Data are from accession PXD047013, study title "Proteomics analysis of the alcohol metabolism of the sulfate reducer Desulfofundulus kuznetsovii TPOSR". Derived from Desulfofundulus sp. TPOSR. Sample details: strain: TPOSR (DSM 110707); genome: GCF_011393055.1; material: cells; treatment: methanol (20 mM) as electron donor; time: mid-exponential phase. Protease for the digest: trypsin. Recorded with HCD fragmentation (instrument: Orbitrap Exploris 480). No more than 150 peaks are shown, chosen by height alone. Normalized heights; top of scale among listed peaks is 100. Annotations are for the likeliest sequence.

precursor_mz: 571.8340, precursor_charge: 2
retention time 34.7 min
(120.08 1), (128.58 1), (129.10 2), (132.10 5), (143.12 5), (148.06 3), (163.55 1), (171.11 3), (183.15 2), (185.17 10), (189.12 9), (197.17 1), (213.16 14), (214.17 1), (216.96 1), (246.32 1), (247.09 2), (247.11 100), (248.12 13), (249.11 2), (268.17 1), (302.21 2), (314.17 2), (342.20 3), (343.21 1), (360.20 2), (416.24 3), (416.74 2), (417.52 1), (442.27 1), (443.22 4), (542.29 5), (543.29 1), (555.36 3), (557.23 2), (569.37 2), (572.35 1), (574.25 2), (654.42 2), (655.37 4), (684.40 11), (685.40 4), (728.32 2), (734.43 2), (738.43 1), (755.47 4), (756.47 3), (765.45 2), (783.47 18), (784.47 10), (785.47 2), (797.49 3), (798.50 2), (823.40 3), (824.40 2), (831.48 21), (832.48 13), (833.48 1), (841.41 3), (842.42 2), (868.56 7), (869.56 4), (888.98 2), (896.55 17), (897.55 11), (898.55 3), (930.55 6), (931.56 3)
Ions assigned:
247.11,y2
783.47,b7
896.55,b8
213.16,internal VL
248.12,y2+i
897.55,b8+i
684.40,b6
784.47,b7+i
185.17,internal VL-CO
868.56,a8
755.47,a7
869.56,a8+i
443.22,internal AELE
685.40,b6+i
342.20,internal LEV
898.55,b8+2i
555.36,b5
360.20,y3
314.17,internal IAE
785.47,b7+2i
765.45,b7-H2O
442.27,b4
214.17,internal VL+i
343.21,internal LEV+i
Proposed sequence: KIAELEVLPM 98%
Modifications: none
Molecular formula: C52H91N11O15S
Calculated mass: 1141.6417 Da
Precursor error: +10.3 ppm
Matched intensity: 64%
Measured neutral mass: 1141.653 Da
Termini: one end was not made by the enzyme